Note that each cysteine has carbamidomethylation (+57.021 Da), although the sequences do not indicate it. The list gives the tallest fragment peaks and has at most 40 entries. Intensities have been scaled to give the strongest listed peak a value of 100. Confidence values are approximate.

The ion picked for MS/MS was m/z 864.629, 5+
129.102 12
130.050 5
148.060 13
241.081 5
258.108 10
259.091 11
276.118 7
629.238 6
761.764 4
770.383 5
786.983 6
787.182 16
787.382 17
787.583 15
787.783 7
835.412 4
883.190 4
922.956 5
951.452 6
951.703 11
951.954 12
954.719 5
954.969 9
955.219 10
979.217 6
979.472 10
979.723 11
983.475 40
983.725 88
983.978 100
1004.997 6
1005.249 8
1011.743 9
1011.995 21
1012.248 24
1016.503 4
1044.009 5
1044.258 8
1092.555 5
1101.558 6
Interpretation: KHEGFERDLAALGDKVNSLGETAERLIQSHPESAEDLQE, probability 60%
Precursor neutral mass: 4318.109 Da
Explained peaks:
130.050  y1-H2O
148.060  y1
258.108  y2-H2O
259.091  y2-NH3
276.118  y2
770.383  b14++
1101.558  b30+++

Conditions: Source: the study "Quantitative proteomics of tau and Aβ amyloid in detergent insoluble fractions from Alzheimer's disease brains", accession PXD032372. Taxonomy: Homo sapiens. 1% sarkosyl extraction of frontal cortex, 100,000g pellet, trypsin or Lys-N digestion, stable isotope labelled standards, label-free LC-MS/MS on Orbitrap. The sample: material: frontal cortex; clinical group: Alzheimer's disease. The proteins underwent Lys-N digestion. Note that the data were acquired on Orbitrap Eclipse with HCD fragmentation.